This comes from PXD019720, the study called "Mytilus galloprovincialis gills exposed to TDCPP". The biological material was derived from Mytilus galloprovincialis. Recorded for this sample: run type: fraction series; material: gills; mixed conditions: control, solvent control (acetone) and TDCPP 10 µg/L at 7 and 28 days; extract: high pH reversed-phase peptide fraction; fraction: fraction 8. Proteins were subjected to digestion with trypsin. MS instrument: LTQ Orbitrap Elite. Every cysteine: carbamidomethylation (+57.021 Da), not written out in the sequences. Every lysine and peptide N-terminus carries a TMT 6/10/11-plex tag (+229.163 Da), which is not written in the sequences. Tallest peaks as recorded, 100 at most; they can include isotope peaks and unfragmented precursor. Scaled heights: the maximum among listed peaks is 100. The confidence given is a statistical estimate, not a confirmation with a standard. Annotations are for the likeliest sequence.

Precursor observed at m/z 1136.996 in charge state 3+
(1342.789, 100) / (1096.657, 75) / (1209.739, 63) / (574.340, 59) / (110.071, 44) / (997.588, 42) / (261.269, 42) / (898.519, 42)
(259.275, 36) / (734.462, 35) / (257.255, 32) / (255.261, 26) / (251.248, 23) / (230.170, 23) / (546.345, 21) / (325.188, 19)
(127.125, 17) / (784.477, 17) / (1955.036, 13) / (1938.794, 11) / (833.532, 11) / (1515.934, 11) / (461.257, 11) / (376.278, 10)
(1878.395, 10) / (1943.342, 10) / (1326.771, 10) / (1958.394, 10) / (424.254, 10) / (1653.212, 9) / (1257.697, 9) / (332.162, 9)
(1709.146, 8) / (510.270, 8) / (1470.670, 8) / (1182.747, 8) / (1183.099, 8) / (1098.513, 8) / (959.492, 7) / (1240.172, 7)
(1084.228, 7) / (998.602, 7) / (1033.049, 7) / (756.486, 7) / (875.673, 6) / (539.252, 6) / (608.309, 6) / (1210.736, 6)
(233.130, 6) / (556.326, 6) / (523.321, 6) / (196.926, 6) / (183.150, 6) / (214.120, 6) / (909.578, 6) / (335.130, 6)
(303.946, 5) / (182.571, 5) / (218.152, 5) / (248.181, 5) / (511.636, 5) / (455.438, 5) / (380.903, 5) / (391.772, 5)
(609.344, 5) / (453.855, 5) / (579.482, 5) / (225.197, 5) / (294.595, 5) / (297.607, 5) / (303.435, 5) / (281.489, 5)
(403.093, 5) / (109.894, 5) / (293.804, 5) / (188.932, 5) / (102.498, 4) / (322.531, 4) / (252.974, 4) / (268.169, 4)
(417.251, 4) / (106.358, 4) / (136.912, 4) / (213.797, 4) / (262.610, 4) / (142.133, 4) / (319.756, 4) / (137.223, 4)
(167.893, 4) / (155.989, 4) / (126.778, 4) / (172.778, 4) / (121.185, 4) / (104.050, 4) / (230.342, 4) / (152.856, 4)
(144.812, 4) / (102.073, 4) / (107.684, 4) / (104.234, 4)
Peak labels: 376.28 [y1 +K], 734.46 [y5], 833.53 [y6 +V], 1342.79 [y11], 461.26 [b3 +GSS], 574.34 [b4 +I], 784.48 [b6 +PL], 898.52 [b7 +N], 997.59 [b8 +V], 1096.66 [b9 +V], 1209.74 [b10 +L], 556.33 [b4-H2O], 546.35 [a4], 756.49 [a6], 214.12 [internal NV], 325.19 [internal PLN], 332.16 [internal PYA], 424.25 [internal PLNV], 510.27 [internal PGQNL], 523.32 [internal PLNVV], 608.31 [internal PYAIY], 110.07 [Imm-H], 230.17 [cleaved tag], 127.13 [tag reporter], 1210.74 [b10 M+1]
Peptide: GSSIPLNVVLHPYAIYIPGQNLVGTTVK
Confidence: fairly confident
Monoisotopic mass: 3407.9586 Da | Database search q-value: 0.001 | From protein: Deleted in lung and esophageal cancer protein 1 (MGAL_10B017190, A0A8B6CZ47) | Position in protein: 706-733 | Species: Mytilus galloprovincialis | Order taken from the database: G1-S3, P5-L6, H11-I17, P18-L22, G24-V27